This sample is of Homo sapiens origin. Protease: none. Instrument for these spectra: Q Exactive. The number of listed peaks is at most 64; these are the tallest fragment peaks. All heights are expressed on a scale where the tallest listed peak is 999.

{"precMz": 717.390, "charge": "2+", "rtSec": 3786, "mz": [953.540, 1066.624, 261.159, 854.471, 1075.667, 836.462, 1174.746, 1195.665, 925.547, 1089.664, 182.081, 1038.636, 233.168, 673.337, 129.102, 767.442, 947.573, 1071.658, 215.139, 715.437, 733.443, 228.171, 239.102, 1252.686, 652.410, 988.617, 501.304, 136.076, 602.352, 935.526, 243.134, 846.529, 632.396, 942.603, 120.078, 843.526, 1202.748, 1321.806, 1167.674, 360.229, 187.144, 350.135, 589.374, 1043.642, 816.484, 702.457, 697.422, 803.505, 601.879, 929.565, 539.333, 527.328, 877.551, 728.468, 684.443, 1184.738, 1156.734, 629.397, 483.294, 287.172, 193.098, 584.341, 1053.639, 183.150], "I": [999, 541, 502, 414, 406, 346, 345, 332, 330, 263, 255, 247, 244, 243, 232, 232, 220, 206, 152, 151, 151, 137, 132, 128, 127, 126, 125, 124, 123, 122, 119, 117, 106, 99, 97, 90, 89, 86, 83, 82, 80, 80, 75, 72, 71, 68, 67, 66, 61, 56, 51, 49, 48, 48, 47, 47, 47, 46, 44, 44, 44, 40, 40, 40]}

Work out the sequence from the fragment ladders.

Neutral mass 1432.765 Da (precursor m/z 717.390, 2+).

Stepping through the b ions from the N-terminus, beginning from a proton (1.007):
b? 539.333: +538.326 = residues not identified by this step
b? 652.410: +113.077 = L/I
b? 767.442: +115.032 = D
b? 854.471: +87.029 = S
b? 953.540: +99.069 = V
b? 1066.624: +113.084 = L/I
b? 1195.665: +129.041 = E
b? 1252.686: +57.021 = G
Remainder from the last b ion to MH+ minus water: 163.08 = Y

Combined: [gap 538.326]LDSVLEGY. These steps give only the mass of each gap. Any L could be I.

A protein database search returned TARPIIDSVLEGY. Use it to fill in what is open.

538.326: TARPI, 538.323 by calculation
The whole peptide comes to 1432.756 Da, against 1432.765 measured.

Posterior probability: 0.99
Peak assignments:
y1 182.081
y2 239.102
b5 539.333
b6 652.410
b7 767.442
b8 854.471
b9 953.540
b10 1066.624
b11 1195.665
b12 1252.686
y3-H2O 350.135
b8-H2O 836.462
b9-H2O 935.526
a9 925.547
a10 1038.636
a11 1167.674
imm(Y) 136.076